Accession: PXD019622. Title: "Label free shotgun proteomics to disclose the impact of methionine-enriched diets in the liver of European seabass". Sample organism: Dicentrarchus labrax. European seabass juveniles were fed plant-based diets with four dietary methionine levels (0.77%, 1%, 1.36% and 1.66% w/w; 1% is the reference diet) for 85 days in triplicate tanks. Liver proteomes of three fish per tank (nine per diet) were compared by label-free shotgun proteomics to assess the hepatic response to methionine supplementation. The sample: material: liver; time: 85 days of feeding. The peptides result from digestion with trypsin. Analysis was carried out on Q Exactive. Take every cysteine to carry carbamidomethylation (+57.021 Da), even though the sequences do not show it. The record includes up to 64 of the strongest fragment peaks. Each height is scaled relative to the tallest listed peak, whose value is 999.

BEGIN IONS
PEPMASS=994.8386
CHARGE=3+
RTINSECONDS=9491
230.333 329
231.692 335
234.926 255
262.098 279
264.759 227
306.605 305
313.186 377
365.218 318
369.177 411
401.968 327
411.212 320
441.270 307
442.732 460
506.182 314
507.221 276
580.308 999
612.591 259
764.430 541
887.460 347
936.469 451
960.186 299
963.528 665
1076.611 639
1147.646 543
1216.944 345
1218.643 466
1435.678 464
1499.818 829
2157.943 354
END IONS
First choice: IMTGDMTLVDELSGMQLAIQAAISQAFK (confidence 60%)
Fragment assignments:
580.308  y5
963.528  y9
1076.611  y10
1147.646  y11
764.430  y7
313.186  QLA internal
365.218  y3